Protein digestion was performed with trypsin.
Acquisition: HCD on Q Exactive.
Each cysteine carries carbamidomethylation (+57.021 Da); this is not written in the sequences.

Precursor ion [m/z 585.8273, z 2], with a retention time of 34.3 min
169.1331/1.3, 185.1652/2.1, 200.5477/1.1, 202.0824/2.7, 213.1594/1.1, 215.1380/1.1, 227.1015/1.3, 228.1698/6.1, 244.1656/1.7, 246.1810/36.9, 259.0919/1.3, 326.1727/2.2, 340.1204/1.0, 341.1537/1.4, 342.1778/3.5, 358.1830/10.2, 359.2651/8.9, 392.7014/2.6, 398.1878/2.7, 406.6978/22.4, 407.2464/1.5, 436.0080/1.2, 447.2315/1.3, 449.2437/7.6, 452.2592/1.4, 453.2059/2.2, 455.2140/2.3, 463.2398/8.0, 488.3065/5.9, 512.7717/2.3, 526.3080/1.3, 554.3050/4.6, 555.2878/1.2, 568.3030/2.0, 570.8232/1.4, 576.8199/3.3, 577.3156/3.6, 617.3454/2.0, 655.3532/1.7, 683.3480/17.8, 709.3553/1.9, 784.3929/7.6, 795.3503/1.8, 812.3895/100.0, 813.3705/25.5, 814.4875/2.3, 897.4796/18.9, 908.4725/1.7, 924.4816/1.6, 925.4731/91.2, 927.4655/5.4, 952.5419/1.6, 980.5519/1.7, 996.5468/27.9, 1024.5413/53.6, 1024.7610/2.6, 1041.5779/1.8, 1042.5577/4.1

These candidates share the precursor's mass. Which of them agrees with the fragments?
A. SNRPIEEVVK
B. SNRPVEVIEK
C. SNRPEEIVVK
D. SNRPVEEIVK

Option: D; peptide: SNRPVEEIVK.

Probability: 99%
Peak identities:
* 185.17 = int(IV-CO)
* 202.08 = b2
* 213.16 = int(IV)
* 228.17 = y2-H2O
* 246.18 = y2
* 259.09 = int(EE)
* 326.17 = int(PVE)
* 341.15 = b3-NH3
* 342.18 = b6²⁺
* 358.18 = b3
* 359.27 = y3
* 398.19 = b7-NH3²⁺
* 406.70 = b7²⁺
* 455.21 = int(PVEE)
* 463.24 = b8²⁺
* 488.31 = y4
* 512.77 = b9²⁺
* 526.31 = a5
* 554.31 = b5
* 576.82 = precursor-H2O²⁺
* 577.32 = precursor-NH3²⁺
* 617.35 = y5
* 655.35 = a6
* 683.35 = b6
* 784.39 = a7
* 812.39 = b7
* 897.48 = a8
* 925.47 = b8
* 952.54 = y8-NH3
* 996.55 = a9
* 1024.54 = b9